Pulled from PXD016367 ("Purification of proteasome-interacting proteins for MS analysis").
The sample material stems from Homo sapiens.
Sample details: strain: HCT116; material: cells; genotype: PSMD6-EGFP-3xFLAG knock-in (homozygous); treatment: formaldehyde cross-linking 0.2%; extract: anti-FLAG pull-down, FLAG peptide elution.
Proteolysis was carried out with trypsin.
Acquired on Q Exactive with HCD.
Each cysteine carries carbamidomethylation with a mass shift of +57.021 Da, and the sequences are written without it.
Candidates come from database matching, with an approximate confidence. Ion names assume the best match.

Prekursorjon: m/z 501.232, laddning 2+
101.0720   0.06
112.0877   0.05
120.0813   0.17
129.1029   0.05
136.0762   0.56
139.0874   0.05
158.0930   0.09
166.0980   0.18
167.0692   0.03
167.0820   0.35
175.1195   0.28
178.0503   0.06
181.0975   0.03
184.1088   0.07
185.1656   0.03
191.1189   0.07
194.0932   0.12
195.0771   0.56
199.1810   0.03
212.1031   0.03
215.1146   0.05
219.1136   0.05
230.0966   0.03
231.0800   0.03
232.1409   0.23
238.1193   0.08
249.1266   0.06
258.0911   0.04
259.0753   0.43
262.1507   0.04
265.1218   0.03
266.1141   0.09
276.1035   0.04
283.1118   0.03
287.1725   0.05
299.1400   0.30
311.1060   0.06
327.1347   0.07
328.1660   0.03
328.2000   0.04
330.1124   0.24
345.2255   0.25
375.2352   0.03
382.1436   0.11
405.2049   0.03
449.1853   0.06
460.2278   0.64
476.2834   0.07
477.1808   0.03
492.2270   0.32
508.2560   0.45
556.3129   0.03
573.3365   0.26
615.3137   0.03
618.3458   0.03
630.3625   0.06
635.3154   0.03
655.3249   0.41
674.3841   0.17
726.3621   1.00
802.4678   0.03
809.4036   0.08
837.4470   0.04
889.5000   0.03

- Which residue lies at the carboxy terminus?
  Arginine, i.e. R.

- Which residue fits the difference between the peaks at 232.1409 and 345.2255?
  Spacing 113.0846 -> leucine or isoleucine (L/I), residue mass 113.0841.

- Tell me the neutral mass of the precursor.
  With 1.00728 as the proton mass, (m/z − 1.00728) × 2 = 1000.449 Da.

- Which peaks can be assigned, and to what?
  * 101.0720 = a1
* 112.0877 = imm. R-NH3
* 120.0813 = imm. F
* 158.0930 = y1-NH3
* 175.1195 = y1
* 191.1189 = internal-AF-CO
* 212.1031 = b2-CH4SO
* 215.1146 = y2-NH3
* 219.1136 = internal-AF
* 232.1409 = y2
* 258.0911 = b2-H2O
* 259.0753 = b2-NH3
* 276.1035 = b2
* 283.1118 = internal-FM[+31.9898]-CO
* 311.1060 = internal-FM[+31.9898]
* 328.1660 = y5++
* 328.2000 = y3-NH3
* 330.1124 = b3-NH3
* 345.2255 = y3
* 382.1436 = internal-AFM[+31.9898]
* 477.1808 = b4-NH3
* 492.2270 = p-H2O++
* 508.2560 = y4
* 655.3249 = y5
* 726.3621 = y6
* 809.4036 = y7-CH4SO

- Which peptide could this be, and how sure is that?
  QM[+15.9949]AFM[+31.9898]LGR
Probability correct: 90%

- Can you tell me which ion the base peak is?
  m/z 726.3621 is y6: the last 6 residues (AFMLGR), charge 1+.

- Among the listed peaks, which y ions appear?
  y1, y2, y3, y4, y5 and y6.

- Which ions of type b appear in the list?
  b2.